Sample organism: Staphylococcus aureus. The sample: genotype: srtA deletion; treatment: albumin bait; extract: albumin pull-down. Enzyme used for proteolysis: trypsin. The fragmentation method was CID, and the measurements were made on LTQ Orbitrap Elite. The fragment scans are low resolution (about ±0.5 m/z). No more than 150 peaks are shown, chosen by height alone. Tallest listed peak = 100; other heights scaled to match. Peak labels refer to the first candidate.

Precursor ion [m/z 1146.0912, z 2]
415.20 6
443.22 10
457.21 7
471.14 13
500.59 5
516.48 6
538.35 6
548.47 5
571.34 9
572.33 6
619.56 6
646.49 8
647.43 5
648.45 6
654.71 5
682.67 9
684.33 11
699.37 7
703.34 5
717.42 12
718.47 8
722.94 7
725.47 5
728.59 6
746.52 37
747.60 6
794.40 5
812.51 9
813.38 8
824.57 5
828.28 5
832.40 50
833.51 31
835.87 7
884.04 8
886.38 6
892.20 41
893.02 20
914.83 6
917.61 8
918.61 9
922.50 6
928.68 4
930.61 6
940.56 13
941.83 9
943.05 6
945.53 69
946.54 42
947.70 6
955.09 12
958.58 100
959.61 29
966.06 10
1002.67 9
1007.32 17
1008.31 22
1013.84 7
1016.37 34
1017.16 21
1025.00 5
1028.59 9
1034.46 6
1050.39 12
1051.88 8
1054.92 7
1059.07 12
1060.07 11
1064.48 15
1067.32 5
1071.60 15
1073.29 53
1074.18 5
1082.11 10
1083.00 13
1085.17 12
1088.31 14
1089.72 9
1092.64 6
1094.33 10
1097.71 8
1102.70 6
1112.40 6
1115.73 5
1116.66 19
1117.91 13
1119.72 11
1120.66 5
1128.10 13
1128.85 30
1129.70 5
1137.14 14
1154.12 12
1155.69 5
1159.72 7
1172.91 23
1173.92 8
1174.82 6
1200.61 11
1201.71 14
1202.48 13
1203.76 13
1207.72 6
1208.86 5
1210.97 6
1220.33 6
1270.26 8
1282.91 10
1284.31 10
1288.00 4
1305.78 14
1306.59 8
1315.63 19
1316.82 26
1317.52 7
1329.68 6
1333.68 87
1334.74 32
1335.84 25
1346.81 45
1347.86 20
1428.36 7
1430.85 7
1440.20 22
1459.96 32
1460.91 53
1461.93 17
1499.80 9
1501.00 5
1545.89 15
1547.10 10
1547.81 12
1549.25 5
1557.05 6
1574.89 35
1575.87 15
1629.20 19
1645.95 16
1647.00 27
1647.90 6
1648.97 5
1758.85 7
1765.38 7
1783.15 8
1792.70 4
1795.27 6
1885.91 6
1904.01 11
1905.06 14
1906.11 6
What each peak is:
mz,ion
516.48,y(4)
746.52,y(6)
958.58,y(8)
1071.60,y(9)
1346.81,y(11)
1459.96,y(12)
1574.89,y(13)
1645.95,y(14)
892.20,y(15)²⁺
1016.37,y(17)²⁺
1089.72,y(18)²⁺
646.49,b(5)
717.42,b(6)
832.40,b(7)
945.53,b(8)
1119.72,b(9)
1333.68,b(11)
1430.85,b(12)
1545.89,b(13)
1647.00,b(14)
1904.01,b(16)
1073.29,b(18)²⁺
728.59,y(6)-H2O
940.56,y(8)-H2O
1155.69,y(10)-NH3
1329.68,y(11)-NH3
699.37,b(6)-H2O
1315.63,b(11)-H2O
1885.91,b(16)-H2O
917.61,a(8)
1305.78,a(11)
1137.14,prec-H2O²⁺
747.60,y(6) iso1
833.51,b(7) iso1
946.54,b(8) iso1
959.61,y(8) iso1
1120.66,b(9) iso1
1334.74,b(11) iso1
1347.86,y(11) iso1
1575.87,y(13) iso1
1647.90,b(14) iso1
1905.06,b(16) iso1
Leading candidate: LFTFHADIC(pam)TLPDTEKQIK
Confidence in the match: highly likely
PTMs: propionamide on C9
Molecular formula: C104H163N25O31S
Precursor error: +0.5 ppm
Matched intensity: 49%
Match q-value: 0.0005
Source protein: Albumin (ALB, P02769)
Taxon: Bos taurus
Measured neutral mass: 2290.168 Da